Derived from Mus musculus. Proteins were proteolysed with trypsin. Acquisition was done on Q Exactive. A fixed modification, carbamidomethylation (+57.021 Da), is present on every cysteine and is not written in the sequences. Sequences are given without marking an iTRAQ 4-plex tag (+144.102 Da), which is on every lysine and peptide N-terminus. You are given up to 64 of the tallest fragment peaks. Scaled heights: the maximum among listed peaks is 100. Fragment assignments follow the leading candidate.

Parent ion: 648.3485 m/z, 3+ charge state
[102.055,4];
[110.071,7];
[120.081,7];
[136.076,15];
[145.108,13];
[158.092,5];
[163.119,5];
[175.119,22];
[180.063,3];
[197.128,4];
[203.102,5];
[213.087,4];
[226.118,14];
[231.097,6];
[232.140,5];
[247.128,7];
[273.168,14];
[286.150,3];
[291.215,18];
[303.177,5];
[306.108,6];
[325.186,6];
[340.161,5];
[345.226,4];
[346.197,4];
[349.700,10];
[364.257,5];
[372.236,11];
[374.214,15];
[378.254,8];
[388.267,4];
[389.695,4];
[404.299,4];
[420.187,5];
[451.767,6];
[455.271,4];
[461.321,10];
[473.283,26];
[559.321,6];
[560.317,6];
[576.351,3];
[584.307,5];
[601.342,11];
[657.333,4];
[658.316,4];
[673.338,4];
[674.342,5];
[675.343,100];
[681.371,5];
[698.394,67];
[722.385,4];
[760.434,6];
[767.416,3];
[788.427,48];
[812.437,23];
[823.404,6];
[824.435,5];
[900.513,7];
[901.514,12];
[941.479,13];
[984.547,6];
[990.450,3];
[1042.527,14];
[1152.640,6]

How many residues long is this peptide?
Residue count: 16.

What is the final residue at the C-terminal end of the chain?
R, that is, arginine.

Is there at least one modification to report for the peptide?
No modification to report.

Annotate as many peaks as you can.
Imm-E	102.06
intact tag	145.11
y1-NH3+	158.09
y1+	175.12
int(TE-CO)	203.10
int(TE-H2O)	213.09
int(PQ)	226.12
int(TE)	231.10
b1+	273.17
y2-NH3+	286.15
y2+	303.18
int(PQV)	325.19
int(NPQ)	340.16
y6++	349.70
b2+	372.24
y3+	374.21
b3-H2O+	455.27
b3+	473.28
b4+	560.32
y5+	601.34
b5-H2O+	657.33
b5-NH3+	658.32
b5+	675.34
y6-NH3+	681.37
y6+	698.39
a6+	760.43
b6+	788.43
y7+	812.44
b7+	901.51
y8+	941.48
b8-H2O+	984.55
y9+	1042.53

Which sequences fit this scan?
QVTSDLLTENPQVAQR 0.99

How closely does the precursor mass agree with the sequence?
The calculated m/z is 648.3487, so the error is -0.2 ppm.

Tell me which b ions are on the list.
b1, b2, b3, b4, b5, b6 and b7.

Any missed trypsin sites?
Zero.

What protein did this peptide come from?
RIB43A-like with coiled-coils protein 1 (Ribc1, Q9D0B8), residues 247 to 262.